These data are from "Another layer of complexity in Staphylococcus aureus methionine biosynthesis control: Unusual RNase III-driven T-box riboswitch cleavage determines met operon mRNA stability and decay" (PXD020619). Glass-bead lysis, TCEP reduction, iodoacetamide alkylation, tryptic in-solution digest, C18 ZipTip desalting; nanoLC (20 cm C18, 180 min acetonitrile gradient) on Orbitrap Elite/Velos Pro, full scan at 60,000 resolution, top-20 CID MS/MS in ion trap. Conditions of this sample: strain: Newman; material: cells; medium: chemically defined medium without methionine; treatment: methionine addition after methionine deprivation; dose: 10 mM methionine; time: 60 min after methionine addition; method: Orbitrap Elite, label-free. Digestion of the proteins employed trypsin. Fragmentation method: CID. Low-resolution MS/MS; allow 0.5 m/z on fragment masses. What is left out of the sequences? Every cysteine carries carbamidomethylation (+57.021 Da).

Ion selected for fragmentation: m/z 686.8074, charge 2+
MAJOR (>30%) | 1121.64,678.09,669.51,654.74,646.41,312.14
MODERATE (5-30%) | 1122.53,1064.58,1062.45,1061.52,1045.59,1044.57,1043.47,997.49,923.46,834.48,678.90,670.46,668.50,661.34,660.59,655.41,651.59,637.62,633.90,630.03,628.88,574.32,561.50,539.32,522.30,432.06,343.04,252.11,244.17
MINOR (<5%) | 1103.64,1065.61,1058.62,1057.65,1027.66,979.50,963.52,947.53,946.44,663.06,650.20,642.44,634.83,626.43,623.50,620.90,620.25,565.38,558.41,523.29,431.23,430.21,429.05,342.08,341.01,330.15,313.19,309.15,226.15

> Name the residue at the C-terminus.
Arginine [R].

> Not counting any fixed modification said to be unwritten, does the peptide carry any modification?
Yes; oxidation on M8.

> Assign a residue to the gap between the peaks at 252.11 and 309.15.
They sit 57.04 apart, and that matches glycine (G) (residue mass 57.02).

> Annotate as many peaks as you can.
312.14 → y2 +HR
574.32 → y4 +M(+15.99)D
834.48 → y6 +FL
963.52 → y7 +E
1064.58 → y8 +T
1121.64 → y9 +G
561.50 → y9++
252.11 → b2 +NH
309.15 → b3 +G
539.32 → b5 +TE
1061.52 → b9
1103.64 → y9-H2O
522.30 → b5-NH3
668.50 → b6-H2O
1043.47 → b9-H2O
1044.57 → b9-NH3
678.09 → p-H2O++
1045.59 → b9-NH3 isotope
1062.45 → b9 isotope
1065.61 → y8 isotope
1122.53 → y9 isotope

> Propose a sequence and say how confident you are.
NHGTEFLM(+15.99)DHR
Chance of being right: 0.99
Not ruled out: none

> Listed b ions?
b2, b3, b5 and b9.

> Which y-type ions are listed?
y2, y4, y6, y7, y8 and y9.

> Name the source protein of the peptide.
Asparagine--tRNA ligase (asnS, A6QH05), residues 107 to 117.